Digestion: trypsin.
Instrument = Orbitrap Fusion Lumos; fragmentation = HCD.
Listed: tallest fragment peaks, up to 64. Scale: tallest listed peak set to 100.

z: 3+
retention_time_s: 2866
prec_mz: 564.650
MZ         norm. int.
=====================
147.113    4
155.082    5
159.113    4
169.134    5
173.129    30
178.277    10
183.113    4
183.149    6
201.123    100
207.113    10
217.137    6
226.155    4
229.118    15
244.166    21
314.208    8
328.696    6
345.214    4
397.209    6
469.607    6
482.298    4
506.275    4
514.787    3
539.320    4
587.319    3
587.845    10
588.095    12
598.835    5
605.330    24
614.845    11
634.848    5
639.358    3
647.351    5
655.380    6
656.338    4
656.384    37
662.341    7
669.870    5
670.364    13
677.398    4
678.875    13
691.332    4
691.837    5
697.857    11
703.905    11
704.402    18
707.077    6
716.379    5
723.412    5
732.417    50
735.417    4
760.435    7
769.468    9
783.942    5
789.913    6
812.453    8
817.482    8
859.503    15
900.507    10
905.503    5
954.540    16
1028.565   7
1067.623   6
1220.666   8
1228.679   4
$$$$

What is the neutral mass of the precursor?
Computed: 1690.928 Da. Method: (m/z − 1.00728) × 3.

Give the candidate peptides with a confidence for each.
DLGPLEIHLVPYTPK (0.99)

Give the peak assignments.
[(147.113, "y1+"), (244.166, "y2+"), (345.214, "y3+"), (605.330, "y5+"), (704.402, "y6+"), (817.482, "y7+"), (954.540, "y8+"), (1067.623, "y9+"), (598.835, "y10++"), (655.380, "y11++"), (703.905, "y12++"), (469.607, "y12+++"), (732.417, "y13++"), (229.118, "b2+"), (226.155, "y2-H2O+"), (587.319, "y5-H2O+"), (723.412, "y13-H2O++"), (201.123, "a2+"), (155.082, "internal-GP"), (397.209, "internal-GPLE")]